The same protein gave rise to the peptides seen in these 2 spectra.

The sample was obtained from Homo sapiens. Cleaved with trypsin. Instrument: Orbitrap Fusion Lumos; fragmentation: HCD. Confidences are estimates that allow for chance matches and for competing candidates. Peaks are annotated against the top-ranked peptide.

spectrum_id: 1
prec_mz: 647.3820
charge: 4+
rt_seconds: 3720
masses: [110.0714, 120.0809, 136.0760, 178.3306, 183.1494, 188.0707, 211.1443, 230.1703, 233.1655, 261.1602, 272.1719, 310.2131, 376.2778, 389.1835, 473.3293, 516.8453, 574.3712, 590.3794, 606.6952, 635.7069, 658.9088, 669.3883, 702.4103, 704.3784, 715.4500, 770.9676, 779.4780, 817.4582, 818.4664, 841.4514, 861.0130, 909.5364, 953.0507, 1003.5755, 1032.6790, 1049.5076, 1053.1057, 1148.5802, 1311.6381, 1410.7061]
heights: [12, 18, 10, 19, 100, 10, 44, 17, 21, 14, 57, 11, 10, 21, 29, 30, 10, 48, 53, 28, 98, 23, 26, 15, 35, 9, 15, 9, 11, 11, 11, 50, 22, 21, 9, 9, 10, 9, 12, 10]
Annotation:
376.28 → y1 +K[TMT6plex]
473.33 → y2 +P
574.37 → y3 +T
1032.68 → y5 +TK[TMT6plex]
516.85 → y5(2+)
590.38 → y6(2+) +F
658.91 → y7(2+) +H
715.45 → y8(2+) +I
779.48 → y9(2+) +Q
861.01 → y10(2+) +Y
909.54 → y11(2+) +P
606.70 → y11(3+)
953.05 → y12(2+) +S
635.71 → y12(3+)
1003.58 → y13(2+) +T
669.39 → y13(3+)
1053.11 → y14(2+) +V
702.41 → y14(3+)
704.38 → b13(2+)
770.97 → y9-17(2+)
183.15 → IP-28 internal
211.14 → IP internal
310.21 → PIV internal
389.18 → PYQ internal
110.07 → immonium H
120.08 → immonium F
136.08 → immonium Y
230.17 → tag ion
Top hit: TGIPIVTSPYQIHFTK[TMT6plex]TPK[TMT6plex]
Estimated confidence: 0.99
Also possible: -

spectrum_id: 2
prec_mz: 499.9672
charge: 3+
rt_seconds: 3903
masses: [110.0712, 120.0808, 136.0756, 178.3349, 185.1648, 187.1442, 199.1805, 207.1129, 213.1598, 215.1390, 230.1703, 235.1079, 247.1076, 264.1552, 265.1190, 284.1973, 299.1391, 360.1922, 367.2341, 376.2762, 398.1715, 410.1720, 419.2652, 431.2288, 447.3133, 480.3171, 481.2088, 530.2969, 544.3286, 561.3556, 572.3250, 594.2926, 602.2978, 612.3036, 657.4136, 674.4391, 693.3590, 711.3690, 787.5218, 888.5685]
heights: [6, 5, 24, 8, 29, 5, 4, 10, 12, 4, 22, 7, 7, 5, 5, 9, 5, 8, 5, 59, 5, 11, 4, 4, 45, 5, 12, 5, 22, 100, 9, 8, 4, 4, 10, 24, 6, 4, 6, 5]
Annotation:
376.28 → y1 +K[TMT6plex]
447.31 → y2 +A
561.36 → y3 +N
674.44 → y4 +I
787.52 → y5 +L
888.57 → y6 +T
213.16 → b2 +LV
284.20 → b3 +A
711.37 → b6 +YYT
544.33 → y3-17
657.41 → y4-17
693.36 → b6-18
185.16 → a2
187.14 → TL-28 internal
207.11 → AY-28 internal
215.14 → TL internal
235.11 → AY internal
247.11 → YT-18 internal
265.12 → YT internal
398.17 → AYY internal
136.08 → immonium Y
230.17 → tag ion
Top hit: LVAYYTLINAK[TMT6plex]
Estimated confidence: 0.99
Also possible: -

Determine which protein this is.
Complement C3 (C3, Q2UVX4, Bos taurus).